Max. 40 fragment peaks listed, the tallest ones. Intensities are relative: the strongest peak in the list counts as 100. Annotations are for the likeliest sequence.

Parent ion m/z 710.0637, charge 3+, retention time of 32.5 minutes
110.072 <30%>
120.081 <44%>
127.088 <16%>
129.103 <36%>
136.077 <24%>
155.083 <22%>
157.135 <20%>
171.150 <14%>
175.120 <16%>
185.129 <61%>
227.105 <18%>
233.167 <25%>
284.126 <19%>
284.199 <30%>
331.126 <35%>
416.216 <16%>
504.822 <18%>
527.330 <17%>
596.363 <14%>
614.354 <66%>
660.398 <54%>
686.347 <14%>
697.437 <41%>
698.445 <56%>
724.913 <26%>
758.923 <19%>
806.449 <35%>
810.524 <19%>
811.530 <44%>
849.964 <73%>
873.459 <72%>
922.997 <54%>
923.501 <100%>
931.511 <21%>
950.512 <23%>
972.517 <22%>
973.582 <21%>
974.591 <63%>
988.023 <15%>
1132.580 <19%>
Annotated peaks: y16^2 M+1 = 923.501; y15^2 = 873.459; y5 = 614.354; b2 = 185.129; y16^2 = 922.997; y1-H2O = 129.103; b15^2 = 806.449; b3 = 284.199; Y immonium = 136.077; a2 = 157.135; y12^2 = 758.923
Suggested sequence: LAVVGGDDREIYLIPELQK (good, 90%)
Elemental formula: C96H158N24O30; Mass error: +5.5 ppm; Intensity explained: 39%; Backbone bonds with an ion: 6 of 18; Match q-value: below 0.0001; From protein: Dipicolinic acid synthetase, A subunit (DEACI_0973, A0A8S0WQB5); Location: 12-30; Order not shown by the fragments: L1-A2, G5-D7, D8-I14, E16-K19
Likely interfering peptide: TGGDIYIGIVGPVR (2+, m/z 708.90): y1 = 175.120; b4 = 331.126; y5 = 527.330; y7 = 697.437; y8 = 810.524; y9 = 973.582

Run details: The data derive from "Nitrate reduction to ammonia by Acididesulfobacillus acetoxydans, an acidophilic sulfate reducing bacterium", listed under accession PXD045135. Sample species: Acididesulfobacillus acetoxydans. Sample details: strain: DSM 29876; material: cells; medium: anoxic basal medium with glycerol and yeast extract; time: mid-exponential phase; treatment: nitrate as electron acceptor (20 mM nitrate). Digestion protease: trypsin. Run on Orbitrap Exploris 480, fragmented with HCD.